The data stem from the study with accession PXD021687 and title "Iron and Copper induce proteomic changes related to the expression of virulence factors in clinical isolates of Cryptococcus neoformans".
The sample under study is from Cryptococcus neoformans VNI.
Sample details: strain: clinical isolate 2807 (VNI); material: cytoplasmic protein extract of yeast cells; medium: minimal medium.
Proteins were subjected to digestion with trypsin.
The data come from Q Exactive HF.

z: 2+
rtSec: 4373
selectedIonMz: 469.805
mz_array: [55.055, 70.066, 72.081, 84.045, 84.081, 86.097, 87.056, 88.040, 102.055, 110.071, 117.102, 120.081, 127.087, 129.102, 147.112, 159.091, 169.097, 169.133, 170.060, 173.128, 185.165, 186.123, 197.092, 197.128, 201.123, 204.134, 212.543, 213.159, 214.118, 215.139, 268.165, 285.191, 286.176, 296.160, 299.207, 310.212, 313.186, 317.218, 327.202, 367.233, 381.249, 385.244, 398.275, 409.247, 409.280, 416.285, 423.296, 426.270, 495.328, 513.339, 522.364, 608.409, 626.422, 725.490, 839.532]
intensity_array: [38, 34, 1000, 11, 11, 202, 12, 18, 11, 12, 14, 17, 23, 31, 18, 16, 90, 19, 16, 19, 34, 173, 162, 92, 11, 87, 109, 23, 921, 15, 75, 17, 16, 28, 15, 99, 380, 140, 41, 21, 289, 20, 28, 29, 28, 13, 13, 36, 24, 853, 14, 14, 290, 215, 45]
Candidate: VNVIPVIGK
Estimated probability: 0.99
PTMs: none
Molecular formula: C44H79N11O11
Calculated mass: 937.5961 Da
Share of listed intensity explained: 85%
Bonds covered: 8 of 8
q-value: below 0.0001
Organism: Cryptococcus neoformans
Stretches of unproven order: none
Fragment ions:
72.081 → imm V
214.118 → b2
513.339 → y5
313.186 → b3
626.422 → y6
725.490 → y7
86.097 → imm L/I
186.123 → a2
197.092 → b2-NH3
317.218 → y3
310.212 → int VIP
197.128 → int PV
204.134 → y2
839.532 → y8
327.202 → int NVI
426.270 → b4
70.066 → imm P
185.165 → int VI-CO
129.102 → y1-H2O
409.247 → b4-NH3
296.160 → b3-NH3
398.275 → y4-H2O
409.280 → int VIPV
213.159 → int VI
367.233 → int PVIG
169.133 → int PV-CO
147.112 → y1
285.191 → a3
299.207 → y3-H2O
416.285 → y4
423.296 → int IPVI
87.056 → imm N
84.081 → imm K-NH3